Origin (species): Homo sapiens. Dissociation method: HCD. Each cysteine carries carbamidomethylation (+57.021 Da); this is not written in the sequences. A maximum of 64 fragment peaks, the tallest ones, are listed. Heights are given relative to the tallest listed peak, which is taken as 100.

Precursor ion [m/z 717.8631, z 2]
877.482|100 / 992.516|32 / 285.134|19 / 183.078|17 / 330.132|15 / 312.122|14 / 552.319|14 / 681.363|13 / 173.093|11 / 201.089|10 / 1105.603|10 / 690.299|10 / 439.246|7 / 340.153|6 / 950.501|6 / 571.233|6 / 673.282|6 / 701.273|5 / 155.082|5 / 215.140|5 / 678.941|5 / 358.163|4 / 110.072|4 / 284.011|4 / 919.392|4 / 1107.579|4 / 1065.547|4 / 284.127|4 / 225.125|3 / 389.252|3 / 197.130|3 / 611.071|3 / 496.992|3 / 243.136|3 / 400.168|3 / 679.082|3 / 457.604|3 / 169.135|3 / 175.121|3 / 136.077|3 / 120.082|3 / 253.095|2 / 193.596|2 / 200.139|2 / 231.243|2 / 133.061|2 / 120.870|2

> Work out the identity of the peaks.
175.121	y1
389.252	y3
552.319	y4
681.363	y5
877.482	y7
439.246	y7++
992.516	y8
1105.603	y9
201.089	b2
330.132	b3
183.078	b2-H2O
312.122	b3-H2O
173.093	a2
169.135	internal PV-CO
197.130	internal PV
215.140	internal TL
225.125	internal EL-H2O
243.136	internal EL
340.153	internal ELD-H2O
358.163	internal ELD
136.077	Y immonium

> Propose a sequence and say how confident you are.
EAELDPVEYTLR
Conf.: very high